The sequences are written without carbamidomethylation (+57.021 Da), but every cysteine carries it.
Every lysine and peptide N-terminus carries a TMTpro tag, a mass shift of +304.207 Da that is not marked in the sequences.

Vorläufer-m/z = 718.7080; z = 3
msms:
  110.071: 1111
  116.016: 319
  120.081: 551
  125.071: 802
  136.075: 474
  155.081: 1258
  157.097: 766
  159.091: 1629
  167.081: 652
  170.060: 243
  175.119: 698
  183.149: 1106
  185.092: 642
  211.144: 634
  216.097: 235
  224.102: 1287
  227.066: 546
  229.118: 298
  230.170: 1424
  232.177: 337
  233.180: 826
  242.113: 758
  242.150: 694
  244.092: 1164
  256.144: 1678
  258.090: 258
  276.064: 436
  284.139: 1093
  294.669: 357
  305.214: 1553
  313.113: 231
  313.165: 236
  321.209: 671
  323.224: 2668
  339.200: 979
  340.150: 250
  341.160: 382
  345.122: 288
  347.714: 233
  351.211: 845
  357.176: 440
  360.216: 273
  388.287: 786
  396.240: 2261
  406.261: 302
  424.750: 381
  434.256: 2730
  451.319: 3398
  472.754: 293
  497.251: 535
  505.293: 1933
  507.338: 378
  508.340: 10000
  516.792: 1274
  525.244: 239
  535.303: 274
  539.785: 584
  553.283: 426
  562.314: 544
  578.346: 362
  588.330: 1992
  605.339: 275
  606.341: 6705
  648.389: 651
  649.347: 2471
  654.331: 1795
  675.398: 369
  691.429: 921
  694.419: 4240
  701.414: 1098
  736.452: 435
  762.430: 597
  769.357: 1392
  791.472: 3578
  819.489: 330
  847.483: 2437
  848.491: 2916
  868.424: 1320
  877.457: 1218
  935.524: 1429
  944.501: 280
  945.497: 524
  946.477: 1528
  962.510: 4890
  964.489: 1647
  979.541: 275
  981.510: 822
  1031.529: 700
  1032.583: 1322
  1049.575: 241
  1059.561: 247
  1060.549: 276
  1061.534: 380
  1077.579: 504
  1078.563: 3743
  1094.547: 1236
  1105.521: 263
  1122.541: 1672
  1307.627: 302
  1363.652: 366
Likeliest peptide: EATLQDCPSGPWGK
How sure: 99%
Modifications: only the fixed ones; Monoisotopic mass: 2153.1072 Da; Matched intensity: 64%; Bond coverage: 12 of 13; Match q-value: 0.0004; Protein match: CD5 antigen-like (CD5L, O43866); Residues: 212-225; Measured neutral mass: 2153.102 Da
Interpreted peaks:
451.319	y1 +K
508.340	y2 +G
694.419	y3 +W
347.714	y3++
791.472	y4 +P
396.240	y4++
848.491	y5 +G
424.750	y5++
935.524	y6 +S
1032.583	y7 +P
516.792	y7++
1307.627	y9 +DC
434.256	b1 +E
505.293	b2 +A
606.341	b3 +T
847.483	b5 +LQ
962.510	b6 +D
1122.541	b7 +C
1363.652	b10 +PSG
339.200	y3-NH3++
588.330	b3-H2O
701.414	b4-H2O
944.501	b6-H2O
1105.521	b7-NH3
406.261	a1
578.346	a3
819.489	a5
1094.547	a7
155.081	internal GP
157.097	internal PS-CO
167.081	internal PS-H2O
185.092	internal PS
216.097	internal QD-CO
224.102	internal PSG-H2O
242.113	internal PSG
242.150	internal LQ
244.092	internal QD
256.144	internal PW-CO
258.090	internal CP
276.064	internal DC
284.139	internal PW
341.160	internal GPW
345.122	internal CPS
357.176	internal LQD
525.244	internal PSGPW
159.091	Imm-W
305.214	tag ion

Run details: Material from Homo sapiens was analysed. The peptides result from digestion with trypsin. For these measurements the instrument was Orbitrap Exploris 480 and fragmentation was done by HCD.